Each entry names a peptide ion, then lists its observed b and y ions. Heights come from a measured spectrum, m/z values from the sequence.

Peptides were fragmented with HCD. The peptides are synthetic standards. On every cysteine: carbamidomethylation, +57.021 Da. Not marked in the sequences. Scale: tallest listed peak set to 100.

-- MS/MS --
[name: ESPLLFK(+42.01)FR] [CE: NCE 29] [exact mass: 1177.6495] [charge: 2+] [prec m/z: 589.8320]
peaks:
[175.119]=6 y1
[217.082]=6 b2
[314.135]=1 b3
[322.187]=12 y2
[376.726]=2 y5²⁺
[427.219]=6 b4
[481.795]=99 y7²⁺
[492.293]=31 y3
[525.311]=4 y8²⁺
[540.303]=2 b5
[639.361]=100 y4
[752.445]=95 y5
[865.529]=24 y6
[962.582]=26 y7

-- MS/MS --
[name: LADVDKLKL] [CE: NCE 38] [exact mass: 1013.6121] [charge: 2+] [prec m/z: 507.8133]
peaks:
[132.102]=30 y1
[185.128]=85 b2
[260.197]=100 y2
[300.155]=85 b3
[358.239]=4 y6²⁺
[373.281]=19 y3
[399.224]=6 b4
[415.753]=15 y7²⁺
[451.271]=13 y8²⁺
[501.376]=43 y4
[514.251]=6 b5
[616.403]=49 y5
[642.346]=83 b6
[715.471]=32 y6
[755.430]=9 b7
[830.498]=51 y7
[883.525]=6 b8
[901.535]=53 y8

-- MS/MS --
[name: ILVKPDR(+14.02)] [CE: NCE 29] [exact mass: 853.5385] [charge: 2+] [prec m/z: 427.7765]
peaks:
[189.135]=23 y1
[227.175]=49 b2
[265.158]=13 y4²⁺
[304.162]=1 y2
[314.692]=15 y5²⁺
[326.244]=2 b3
[371.235]=39 y6²⁺
[401.214]=68 y3
[529.309]=46 y4
[628.378]=100 y5
[666.419]=1 b6
[741.462]=15 y6

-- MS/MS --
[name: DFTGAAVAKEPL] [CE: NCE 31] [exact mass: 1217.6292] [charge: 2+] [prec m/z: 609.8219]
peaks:
[132.102]=11 y1
[229.155]=100 y2
[263.103]=34 b2
[358.197]=7 y3
[364.150]=13 b3
[421.172]=5 b4
[428.250]=19 y9²⁺
[478.774]=1 y10²⁺
[486.292]=15 y4
[492.209]=12 b5
[544.275]=2 b11²⁺
[552.308]=3 y11²⁺
[557.329]=32 y5
[563.246]=15 b6
[656.398]=16 y6
[662.314]=9 b7
[727.435]=19 y7
[733.352]=5 b8
[798.472]=7 y8
[855.493]=14 y9
[956.541]=8 y10
[990.489]=30 b10

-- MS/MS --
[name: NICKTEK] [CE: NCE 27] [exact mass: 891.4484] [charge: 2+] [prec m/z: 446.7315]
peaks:
[147.113]=16 y1
[228.134]=17 b2
[276.155]=2 y2
[333.168]=2 y5²⁺
[377.203]=8 y3
[388.165]=2 b3
[389.710]=20 y6²⁺
[505.298]=6 y4
[665.329]=100 y5
[746.350]=5 b6
[778.413]=8 y6

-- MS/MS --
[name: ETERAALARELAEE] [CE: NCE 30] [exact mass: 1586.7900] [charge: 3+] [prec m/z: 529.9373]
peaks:
[148.060]=56 y1
[277.103]=3 y2
[499.773]=2 b9²⁺
[564.294]=8 b10²⁺
[620.836]=22 b11²⁺
[656.354]=72 b12²⁺
[658.315]=4 b6
[679.357]=6 y12²⁺
[720.876]=100 b13²⁺
[729.881]=5 y13²⁺
[746.368]=2 y6
[771.400]=3 b7
[817.405]=4 y7
[930.489]=2 y8